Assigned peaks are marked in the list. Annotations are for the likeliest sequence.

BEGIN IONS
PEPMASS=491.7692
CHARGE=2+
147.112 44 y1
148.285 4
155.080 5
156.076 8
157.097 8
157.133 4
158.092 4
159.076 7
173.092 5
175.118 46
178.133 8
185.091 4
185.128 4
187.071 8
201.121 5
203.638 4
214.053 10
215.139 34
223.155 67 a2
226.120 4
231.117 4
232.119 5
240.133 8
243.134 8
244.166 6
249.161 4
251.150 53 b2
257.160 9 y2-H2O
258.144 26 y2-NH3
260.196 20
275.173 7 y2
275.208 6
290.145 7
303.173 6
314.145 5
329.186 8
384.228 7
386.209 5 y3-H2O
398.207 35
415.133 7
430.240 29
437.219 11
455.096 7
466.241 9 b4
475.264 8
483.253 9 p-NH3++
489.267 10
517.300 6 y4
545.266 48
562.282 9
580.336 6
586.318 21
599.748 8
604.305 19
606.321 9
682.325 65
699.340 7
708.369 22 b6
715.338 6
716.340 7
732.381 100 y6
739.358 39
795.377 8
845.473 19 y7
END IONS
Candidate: HISQLEQK (very likely, 95%)
Mods: none
Theoretical neutral mass: 981.5243 Da
Intensity explained: 38%
Cleavages seen: 5 of 7
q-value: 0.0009
Protein: Centrosomal protein of 85 kDa (CEP85, Q6P2H3)
Organism: Homo sapiens
Observed mass: 981.524 Da
Order not fixed by the main ion series: S3-Q4, L5-E6

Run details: The sample was obtained from Homo sapiens. Experimental condition: strain: HCT116; material: cells; treatment: doxorubicin and biotin; dose: doxorubicin 1 µM; biotin 50 µM; time: 24 h; medium: McCoy's 5A with dialyzed FBS; extract: streptavidin enrichment of biotinylated proteins. The protein sample was treated with trypsin for digestion. Note that the instrument was Q Exactive. Fragments with a clear isotope pattern were recalculated as singly charged ions.